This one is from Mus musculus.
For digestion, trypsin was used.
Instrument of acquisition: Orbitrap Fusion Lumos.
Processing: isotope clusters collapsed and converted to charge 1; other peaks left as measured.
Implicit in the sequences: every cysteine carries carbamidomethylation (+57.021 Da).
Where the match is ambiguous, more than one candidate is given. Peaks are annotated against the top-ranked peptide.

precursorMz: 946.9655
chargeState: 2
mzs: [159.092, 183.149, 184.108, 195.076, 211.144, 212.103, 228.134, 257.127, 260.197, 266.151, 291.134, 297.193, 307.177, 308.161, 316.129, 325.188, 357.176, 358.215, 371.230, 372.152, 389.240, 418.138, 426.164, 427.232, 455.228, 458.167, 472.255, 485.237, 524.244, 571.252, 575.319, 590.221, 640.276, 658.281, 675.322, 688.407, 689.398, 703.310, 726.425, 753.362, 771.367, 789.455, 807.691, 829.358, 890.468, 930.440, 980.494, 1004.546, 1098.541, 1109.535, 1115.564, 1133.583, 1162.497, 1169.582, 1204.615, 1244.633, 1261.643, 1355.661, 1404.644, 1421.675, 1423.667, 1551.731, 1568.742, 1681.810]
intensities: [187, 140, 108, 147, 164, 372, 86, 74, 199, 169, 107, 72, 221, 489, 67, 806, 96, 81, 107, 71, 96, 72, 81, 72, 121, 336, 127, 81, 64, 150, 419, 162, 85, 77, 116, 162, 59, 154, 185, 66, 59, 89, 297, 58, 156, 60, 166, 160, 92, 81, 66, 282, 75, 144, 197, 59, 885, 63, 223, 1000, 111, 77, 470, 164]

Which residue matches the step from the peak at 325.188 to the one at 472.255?
The residue matching the gap of 147.067 is phenylalanine (F), residue mass 147.068.

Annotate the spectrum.
159.092 → imm W
183.149 → PL-CO internal
184.108 → a2+
195.076 → b2-NH3+
211.144 → PL internal
212.103 → b2+
260.197 → y2+
297.193 → a3+
307.177 → b3-H2O+
308.161 → b3-NH3+
316.129 → WE internal
325.188 → b3+
358.215 → PLF internal
371.230 → y3-H2O+
372.152 → GAEN internal
389.240 → y3+
418.138 → CGAE internal
455.228 → b4-NH3+
472.255 → b4+
575.319 → y4+
688.407 → y5+
789.455 → y6+
1004.546 → y8+
1115.564 → y9-H2O+
1133.583 → y9+
1204.615 → y10+
1261.643 → y11+
1404.644 → y12-NH3+
1421.675 → y12+
1568.742 → y13+

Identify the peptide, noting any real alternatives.
NPLFCGAENTTLWELK
Confidence: 99%
Runners-up: -

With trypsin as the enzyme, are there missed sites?
Zero missed sites.

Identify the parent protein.
CCAAT/enhancer-binding protein zeta (Cebpz, P53569), residues 703 to 718.